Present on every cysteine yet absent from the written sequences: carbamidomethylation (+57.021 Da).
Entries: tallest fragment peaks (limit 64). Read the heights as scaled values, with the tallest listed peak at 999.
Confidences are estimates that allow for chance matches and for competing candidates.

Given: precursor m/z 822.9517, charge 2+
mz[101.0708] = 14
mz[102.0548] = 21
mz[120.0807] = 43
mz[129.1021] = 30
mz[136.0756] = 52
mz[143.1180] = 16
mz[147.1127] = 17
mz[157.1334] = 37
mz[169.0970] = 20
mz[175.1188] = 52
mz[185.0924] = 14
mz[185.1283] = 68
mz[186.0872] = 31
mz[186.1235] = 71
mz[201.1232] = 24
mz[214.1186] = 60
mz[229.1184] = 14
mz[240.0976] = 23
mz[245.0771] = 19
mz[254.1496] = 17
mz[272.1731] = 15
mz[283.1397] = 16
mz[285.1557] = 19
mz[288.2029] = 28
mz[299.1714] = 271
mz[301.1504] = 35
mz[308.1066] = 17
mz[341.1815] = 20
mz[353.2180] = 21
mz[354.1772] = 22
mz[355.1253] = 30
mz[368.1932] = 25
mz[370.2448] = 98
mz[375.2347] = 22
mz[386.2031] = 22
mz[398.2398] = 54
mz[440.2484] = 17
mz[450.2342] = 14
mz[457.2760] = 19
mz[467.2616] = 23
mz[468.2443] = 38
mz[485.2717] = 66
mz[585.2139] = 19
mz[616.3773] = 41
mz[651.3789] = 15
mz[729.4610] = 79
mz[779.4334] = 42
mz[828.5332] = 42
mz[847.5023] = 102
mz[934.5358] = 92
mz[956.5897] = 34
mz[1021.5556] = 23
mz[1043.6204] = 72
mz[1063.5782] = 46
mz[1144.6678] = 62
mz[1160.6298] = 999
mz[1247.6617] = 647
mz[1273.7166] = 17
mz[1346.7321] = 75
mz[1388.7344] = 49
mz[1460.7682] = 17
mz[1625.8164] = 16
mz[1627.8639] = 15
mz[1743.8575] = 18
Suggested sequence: LANVSPESPVYLSLR - 99%
Cleavages seen: 11 of 14
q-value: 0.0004
Neutral mass: 1643.889 Da
Annotated peaks:
ion	m/z
y10	1160.6298
y11	1247.6617
b3	299.1714
y7	847.5023
a4	370.2448
y8	934.5358
y12	1346.7321
int. NV-CO	186.1235
b2	185.1283
b5	485.2717
int. NV	214.1186
b4	398.2398
imm. Y	136.0756
y1	175.1188
y9	1063.5782
b5-NH3	468.2443
a2	157.1334
int. NVS	301.1504
int. AN	186.0872
y2	288.2029
int. LS	201.1232
b5-H2O	467.2616
y3	375.2347
imm. E	102.0548
a5	457.2760
int. ANV	285.1557
y13	1460.7682
int. NVS-H2O	283.1397
y5	651.3789
int. SP	185.0924

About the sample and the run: The sample was obtained from Nicotiana benthamiana. Recorded for this sample: material: leaf nuclear fractions and isolated Cajal bodies; extract: fluorescence-activated sorted nuclei and particles, crosslink reversed; method: label-free, Orbitrap Exploris 480, top20 HCD; pooled peak list. Protease for the digest: trypsin. The software merged each recognised isotope cluster into one peak at charge 1.